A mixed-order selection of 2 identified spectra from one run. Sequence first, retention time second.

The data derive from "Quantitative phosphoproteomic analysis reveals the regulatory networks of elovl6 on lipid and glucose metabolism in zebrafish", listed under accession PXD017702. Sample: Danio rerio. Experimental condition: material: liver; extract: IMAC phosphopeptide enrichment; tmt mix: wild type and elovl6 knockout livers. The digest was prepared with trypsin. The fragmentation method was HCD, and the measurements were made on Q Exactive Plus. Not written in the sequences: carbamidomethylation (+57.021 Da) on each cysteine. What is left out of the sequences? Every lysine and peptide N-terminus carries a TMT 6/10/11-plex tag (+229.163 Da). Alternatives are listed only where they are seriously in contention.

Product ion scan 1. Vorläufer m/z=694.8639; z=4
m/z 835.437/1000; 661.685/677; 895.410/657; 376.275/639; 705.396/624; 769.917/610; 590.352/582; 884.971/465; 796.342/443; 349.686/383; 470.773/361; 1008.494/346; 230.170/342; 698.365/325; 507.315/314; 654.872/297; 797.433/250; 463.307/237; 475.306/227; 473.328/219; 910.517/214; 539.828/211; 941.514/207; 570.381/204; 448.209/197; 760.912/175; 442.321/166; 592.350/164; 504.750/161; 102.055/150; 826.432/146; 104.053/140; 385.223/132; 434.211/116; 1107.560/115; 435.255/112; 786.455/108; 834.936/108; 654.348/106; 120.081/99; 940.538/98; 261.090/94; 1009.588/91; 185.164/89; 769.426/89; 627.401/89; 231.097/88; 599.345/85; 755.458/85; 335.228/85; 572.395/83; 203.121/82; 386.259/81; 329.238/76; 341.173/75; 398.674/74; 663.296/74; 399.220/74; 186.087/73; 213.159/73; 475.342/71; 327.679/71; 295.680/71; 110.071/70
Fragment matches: y1 +K at 376.275, y2 +S at 463.307, y3 +E at 592.350, y4++ +K at 475.306, y5++ +E at 539.828, y6++ +T at 590.352, y7++ +E at 654.872, y8++ +T at 705.396, y9++ +E at 769.917, y10++ +M at 835.437, y11++ +V at 884.971, y12++ +L at 941.514, b2 +GV at 386.259, b5 +S[Phospho]QD at 796.342, b6 +V at 895.410, b7 +L at 1008.494, b8 +V at 1107.560, y9-H2O++ at 760.912, y10-H2O++ at 826.432, b5-H3PO4 at 698.365, b6-H3PO4 at 797.433, b7-H3PO4 at 910.517, b8-H3PO4 at 1009.588, internal VL-CO at 185.164, internal VL at 213.159, internal ET at 231.097, internal ME at 261.090, imm(E) at 102.055, imm(M) at 104.053, tag ion at 230.170
Plausible peptides:
#1 GVS[Phospho]QDVLVMETETEKESK (99%)
Eluted at 44.6 min

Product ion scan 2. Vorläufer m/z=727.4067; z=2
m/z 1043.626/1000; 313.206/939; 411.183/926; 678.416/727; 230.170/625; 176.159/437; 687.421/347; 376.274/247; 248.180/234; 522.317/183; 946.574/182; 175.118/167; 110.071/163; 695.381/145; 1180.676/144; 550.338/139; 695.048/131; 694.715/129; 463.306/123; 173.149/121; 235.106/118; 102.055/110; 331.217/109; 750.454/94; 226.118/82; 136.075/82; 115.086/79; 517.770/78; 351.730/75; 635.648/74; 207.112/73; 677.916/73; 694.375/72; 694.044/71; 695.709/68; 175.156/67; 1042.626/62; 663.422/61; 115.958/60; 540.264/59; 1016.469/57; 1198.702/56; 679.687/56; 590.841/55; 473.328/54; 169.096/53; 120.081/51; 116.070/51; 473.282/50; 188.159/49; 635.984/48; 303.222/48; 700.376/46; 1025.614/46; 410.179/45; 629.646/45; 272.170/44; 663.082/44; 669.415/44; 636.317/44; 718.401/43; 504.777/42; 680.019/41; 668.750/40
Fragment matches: y1 +K at 376.274, y2 +S at 463.306, y3 +S at 550.338, y4 +I at 663.422, y5 +S at 750.454, y7 +PV at 946.574, y8 +P at 1043.626, y8++ at 522.317, b1 +T[Phospho] at 411.183, y8-H2O at 1025.614, precursor-H3PO4++ at 678.416, precursor-H2O++ at 718.401, tag ion at 230.170
Plausible peptides:
#1 T[Phospho]PPVSISSK (99%)
Eluted at 31.6 min